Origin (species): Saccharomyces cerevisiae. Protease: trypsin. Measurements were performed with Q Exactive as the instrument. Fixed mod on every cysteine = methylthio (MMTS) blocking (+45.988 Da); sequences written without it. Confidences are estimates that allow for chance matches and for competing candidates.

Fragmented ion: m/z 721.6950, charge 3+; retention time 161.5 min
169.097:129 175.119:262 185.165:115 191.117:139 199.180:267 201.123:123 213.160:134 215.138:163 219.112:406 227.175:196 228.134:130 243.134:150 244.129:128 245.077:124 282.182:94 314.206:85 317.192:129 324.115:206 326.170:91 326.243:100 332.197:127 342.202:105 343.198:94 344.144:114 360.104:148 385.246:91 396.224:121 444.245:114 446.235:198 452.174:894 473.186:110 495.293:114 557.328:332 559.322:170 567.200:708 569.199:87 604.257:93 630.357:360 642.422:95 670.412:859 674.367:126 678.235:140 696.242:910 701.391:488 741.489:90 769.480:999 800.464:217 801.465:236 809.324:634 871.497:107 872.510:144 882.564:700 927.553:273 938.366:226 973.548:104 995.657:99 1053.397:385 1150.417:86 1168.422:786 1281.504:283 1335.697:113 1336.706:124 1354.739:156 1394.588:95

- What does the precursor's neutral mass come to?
  In daltons, 2162.063, from (m/z − 1.00728) × 3.

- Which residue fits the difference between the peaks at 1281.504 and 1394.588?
  The step is 113.084; leucine or isoleucine (L/I) has residue mass 113.084 and matches it.

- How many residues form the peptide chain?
  Number of residues: 19.

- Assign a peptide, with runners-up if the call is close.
  - KDTVLIVLIDDELEDGACR [very strong]

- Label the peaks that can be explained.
  175.119 y1
185.165 int(VL-CO)
199.180 int(LI-CO)
201.123 int(TV)
213.160 int(VL)
215.138 int(EL-CO)
227.175 int(LI)
243.134 int(EL)
244.129 b2
245.077 int(DE)
314.206 int(TVL)
324.115 y2
326.243 int(VLI)
342.202 int(LID)
344.144 int(IDD)
360.104 int(DDE)
385.246 b7(2+)
444.245 b4
452.174 y4
473.186 int(IDDE)
557.328 b5
567.200 y5
642.422 a6
670.412 b6
678.235 y6-H2O
696.242 y6
741.489 a7
769.480 b7
809.324 y7
882.564 b8
938.366 y8
995.657 b9
1053.397 y9
1150.417 y10-H2O
1168.422 y10
1281.504 y11
1354.739 b12
1394.588 y12

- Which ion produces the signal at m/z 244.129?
  The peak at m/z 244.129 is assigned to b2, which represents the first 2 residues (KD), charge 1+.

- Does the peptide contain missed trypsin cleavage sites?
  Missed cleavages: 1; C-terminal to K1.

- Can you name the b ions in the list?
  b2, b4, b5, b6, b7, b8, b9 and b12.